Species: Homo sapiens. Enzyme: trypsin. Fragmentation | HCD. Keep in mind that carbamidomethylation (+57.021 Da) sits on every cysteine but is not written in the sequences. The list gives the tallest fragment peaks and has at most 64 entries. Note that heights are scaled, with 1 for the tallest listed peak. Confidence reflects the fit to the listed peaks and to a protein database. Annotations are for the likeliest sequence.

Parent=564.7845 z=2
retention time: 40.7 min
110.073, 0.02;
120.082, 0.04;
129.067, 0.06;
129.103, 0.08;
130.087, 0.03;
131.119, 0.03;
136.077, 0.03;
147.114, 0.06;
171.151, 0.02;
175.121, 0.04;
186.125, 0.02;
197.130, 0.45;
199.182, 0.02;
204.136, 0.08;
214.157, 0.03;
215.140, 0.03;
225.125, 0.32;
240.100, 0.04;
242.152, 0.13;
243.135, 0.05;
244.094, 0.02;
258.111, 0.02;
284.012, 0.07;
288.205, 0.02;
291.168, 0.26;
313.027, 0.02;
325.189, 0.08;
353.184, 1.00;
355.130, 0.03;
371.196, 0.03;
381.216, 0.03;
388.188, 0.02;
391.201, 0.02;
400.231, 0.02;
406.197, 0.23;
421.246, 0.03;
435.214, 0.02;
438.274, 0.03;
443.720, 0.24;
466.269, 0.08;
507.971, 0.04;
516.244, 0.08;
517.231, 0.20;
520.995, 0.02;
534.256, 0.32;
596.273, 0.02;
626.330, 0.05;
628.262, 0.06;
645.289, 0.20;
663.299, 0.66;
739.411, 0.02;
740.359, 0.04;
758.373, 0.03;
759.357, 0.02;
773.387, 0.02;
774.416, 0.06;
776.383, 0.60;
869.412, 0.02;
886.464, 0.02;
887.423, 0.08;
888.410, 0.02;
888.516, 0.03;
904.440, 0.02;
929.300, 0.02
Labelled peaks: {"y1-H2O": 129.103, "y1-NH3": 130.087, "y1": 147.114, "y2-H2O": 186.125, "a2": 197.130, "y2": 204.136, "int(IQ-CO)": 214.157, "int(LE-CO)": 215.140, "b2": 225.125, "int(EQ-H2O)": 240.100, "int(IQ)": 242.152, "int(LE)": 243.135, "int(QD)": 244.094, "int(EQ)": 258.111, "y3": 291.168, "a3": 325.189, "b3": 353.184, "int(QLE)": 371.196, "y4-H2O": 388.188, "y4": 406.197, "a4": 438.274, "y8-H2O 2+": 443.720, "b4": 466.269, "y5-H2O": 516.244, "y5-NH3": 517.231, "y5": 534.256, "y6-H2O": 645.289, "y6": 663.299, "y7-H2O": 758.373, "y7-NH3": 759.357, "y7": 776.383, "y8-NH3": 887.423, "y8": 904.440}
Best match: (-17.03)-QIQLEQDSGK
Match probability: 99%
Next best: none in contention
Modified residues: cyclisation to pyroglutamate on the N-terminus | Formula: C47H77N13O19 | Calculated monoisotopic mass: 1127.5459 Da | Precursor mass error: +7.6 ppm | Protein match: Glutamyl-tRNA(Gln) amidotransferase subunit B, mitochondrial (GATB, O75879) | Protein's organism: Homo sapiens